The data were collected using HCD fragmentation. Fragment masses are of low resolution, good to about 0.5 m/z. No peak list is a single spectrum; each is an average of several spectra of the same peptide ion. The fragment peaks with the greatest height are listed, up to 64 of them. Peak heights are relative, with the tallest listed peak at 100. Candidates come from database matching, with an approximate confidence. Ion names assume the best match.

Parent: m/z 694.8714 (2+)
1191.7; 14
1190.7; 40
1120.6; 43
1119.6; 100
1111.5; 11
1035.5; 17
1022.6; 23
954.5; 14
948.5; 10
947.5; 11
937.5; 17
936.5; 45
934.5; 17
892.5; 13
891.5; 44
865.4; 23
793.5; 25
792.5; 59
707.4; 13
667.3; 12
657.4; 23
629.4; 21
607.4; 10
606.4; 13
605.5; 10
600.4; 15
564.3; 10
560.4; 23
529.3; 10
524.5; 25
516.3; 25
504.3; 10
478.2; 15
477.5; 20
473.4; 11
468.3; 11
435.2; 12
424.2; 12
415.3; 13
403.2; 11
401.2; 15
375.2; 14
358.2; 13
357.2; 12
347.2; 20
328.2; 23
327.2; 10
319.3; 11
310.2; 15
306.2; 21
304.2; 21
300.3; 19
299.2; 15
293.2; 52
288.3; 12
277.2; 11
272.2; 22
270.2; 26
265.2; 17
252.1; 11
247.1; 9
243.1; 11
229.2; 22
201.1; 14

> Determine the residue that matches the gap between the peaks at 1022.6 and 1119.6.
Between the peaks lies a gap of 97.0, matching proline (P), for which the residue mass is 97.1.

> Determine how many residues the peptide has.
It has 13 residues.

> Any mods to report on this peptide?
The answer is no.

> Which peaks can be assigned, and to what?
516.3 y5, 629.4 y6, 792.5 y7, 891.5 y8, 1022.6 y9, 1119.6 y10, 560.4 y10++, 1190.7 y11, 270.2 b3, 327.2 y3-H2O, 252.1 b3-H2O, 793.5 y7 13C, 892.5 y8 13C, 1120.6 y10 13C, 1191.7 y11 13C

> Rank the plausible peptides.
  TPAPMVYIGNLGR [confident]